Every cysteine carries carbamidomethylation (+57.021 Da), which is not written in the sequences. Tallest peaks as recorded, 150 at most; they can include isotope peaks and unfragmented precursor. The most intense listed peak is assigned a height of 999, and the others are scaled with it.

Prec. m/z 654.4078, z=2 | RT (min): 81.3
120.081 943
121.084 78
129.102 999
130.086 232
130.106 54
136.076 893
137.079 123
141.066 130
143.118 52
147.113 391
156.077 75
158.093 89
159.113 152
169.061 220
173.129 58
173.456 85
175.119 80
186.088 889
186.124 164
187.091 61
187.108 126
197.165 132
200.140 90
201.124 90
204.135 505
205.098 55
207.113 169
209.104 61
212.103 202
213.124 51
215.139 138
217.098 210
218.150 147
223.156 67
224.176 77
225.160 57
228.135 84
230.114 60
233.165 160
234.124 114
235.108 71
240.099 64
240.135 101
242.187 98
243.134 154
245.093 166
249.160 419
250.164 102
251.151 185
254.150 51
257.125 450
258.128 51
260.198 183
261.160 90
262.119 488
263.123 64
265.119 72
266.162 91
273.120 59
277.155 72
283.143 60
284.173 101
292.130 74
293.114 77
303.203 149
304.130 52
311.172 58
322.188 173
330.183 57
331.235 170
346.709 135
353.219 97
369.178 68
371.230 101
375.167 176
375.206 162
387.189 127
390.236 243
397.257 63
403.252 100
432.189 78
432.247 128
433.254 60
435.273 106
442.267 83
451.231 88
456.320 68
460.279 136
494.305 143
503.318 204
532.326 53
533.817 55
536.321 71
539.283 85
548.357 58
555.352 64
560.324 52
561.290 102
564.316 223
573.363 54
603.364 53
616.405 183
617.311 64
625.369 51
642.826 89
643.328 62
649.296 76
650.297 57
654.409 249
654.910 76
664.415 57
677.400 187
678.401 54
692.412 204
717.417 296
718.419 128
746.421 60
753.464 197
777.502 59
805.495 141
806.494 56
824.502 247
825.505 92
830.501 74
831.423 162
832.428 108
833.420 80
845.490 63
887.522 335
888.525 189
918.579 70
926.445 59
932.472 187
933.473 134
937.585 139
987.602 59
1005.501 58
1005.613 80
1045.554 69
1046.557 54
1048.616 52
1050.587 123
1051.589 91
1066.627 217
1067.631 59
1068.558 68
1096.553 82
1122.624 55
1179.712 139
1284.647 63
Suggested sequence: KLEIAHLLSVGK (very strong, 99%)
PTMs: none; Theoretical neutral mass: 1306.7973 Da; Precursor mass error: +2.9 ppm; Intensity explained: 32%; Taxon: Fusobacterium nucleatum
Peak assignments: y(1)-H2O (129.102), y(2) (204.135), y(1) (147.113), parent 2+ (654.409), y(8) (824.502), y(4) (390.236), y(1)-NH3 (130.086), y(10) (1066.627), y(5) (503.318), b(6) (692.412), y(7) (753.464), y(6) (616.405), internal-IAH (322.188), y(2)-H2O (186.124), y(3) (303.203), b(9)-H2O 2+ (494.305), b(7) (805.495), y(11) (1179.712), y(9) (937.585), b(6) 2+ (346.709), y(2)-NH3 (187.108), internal-IAHL (435.273), b(3) (371.230), b(7) 2+ (403.252), b(2) (242.187), b(3)-H2O (353.219), y(8) M+1 (825.505), internal-EIAH (451.231), b(9) (1005.613), b(2)-H2O (224.176), parent 2+ M+1 (654.910), b(8) (918.579), b(5) (555.352), y(10) M+1 (1067.631), b(9)-H2O (987.602), a(7) (777.502), a(6) (664.415), b(2)-NH3 (225.160), b(7) M+1 (806.494), y(10) 2+ (533.817), y(1)-H2O M+1 (130.106), y(10)-H2O (1048.616)

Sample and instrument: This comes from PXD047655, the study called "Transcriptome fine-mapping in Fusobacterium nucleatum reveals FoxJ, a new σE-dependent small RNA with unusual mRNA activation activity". Species sampled: Fusobacterium nucleatum subsp. nucleatum ATCC 23726. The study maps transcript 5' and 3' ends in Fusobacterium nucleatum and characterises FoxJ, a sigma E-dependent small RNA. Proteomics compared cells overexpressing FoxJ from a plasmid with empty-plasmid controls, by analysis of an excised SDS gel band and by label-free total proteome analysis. Conditions of this sample: strain: ATCC 23726; material: cells; genome: NZ_CP028109.1. Digest: trypsin. MS2 spectra: HCD, acquired on Orbitrap Fusion.